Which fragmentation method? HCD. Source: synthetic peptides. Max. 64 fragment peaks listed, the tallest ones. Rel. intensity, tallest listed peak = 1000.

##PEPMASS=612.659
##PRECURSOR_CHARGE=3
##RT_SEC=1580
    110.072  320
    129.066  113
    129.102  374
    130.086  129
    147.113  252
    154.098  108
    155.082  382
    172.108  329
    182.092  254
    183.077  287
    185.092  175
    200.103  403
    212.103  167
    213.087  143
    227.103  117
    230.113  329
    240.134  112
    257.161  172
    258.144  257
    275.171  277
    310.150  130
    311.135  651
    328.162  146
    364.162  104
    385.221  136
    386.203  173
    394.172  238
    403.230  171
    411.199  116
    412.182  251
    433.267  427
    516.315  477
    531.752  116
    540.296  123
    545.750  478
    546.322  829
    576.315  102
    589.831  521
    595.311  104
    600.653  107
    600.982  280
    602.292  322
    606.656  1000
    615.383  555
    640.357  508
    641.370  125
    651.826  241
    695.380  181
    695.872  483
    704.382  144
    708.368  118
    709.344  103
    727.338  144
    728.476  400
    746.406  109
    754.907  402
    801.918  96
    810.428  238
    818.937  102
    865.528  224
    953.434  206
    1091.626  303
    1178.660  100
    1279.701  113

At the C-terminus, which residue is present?
The residue is lysine (K).

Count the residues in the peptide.
Length: 16 residues.

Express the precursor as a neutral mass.
Neutral mass: 1834.955 Da; formula: (m/z − 1.00728) × 3.

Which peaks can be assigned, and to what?
y1 +K (147.113) | y2 +Q (275.171) | y3 +Q (403.230) | y4 +L (516.315) | y5 +V (615.383) | y7 +HL (865.528) | y7++ (433.267) | y9 +PE (1091.626) | y10 +S (1178.660) | y10++ (589.831) | y11 +T (1279.701) | y11++ (640.357) | y12++ +Q (704.382) | y13++ +T (754.907) | y14++ +Q (818.937) | b2 +QA (200.103) | b3 +Q (328.162) | y1-H2O (129.102) | y1-NH3 (130.086) | y2-H2O (257.161) | y2-NH3 (258.144) | y3-H2O (385.221) | y3-NH3 (386.203) | y12-H2O++ (695.380) | y12-NH3++ (695.872) | y14-NH3++ (810.428) | b2-H2O (182.092) | b2-NH3 (183.077) | b3-H2O (310.150) | b3-NH3 (311.135) | b4-H2O (411.199) | b4-NH3 (412.182) | b7-H2O (727.338) | b9-H2O (953.434) | b10-H2O++ (545.750) | b11-H2O++ (602.292) | b12-H2O++ (651.826) | b13-H2O++ (708.368) | a2 (172.108) | parent-H2O+++ (606.656) | internal-SP (185.092) | internal-QT-H2O (212.103) | internal-PE (227.103) | internal-QT (230.113) | internal-PEH (364.162) | internal-PEHLV (576.315) | immonium H (110.072)

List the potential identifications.
  QAQTQTSPEHLVLQQK, probability 99%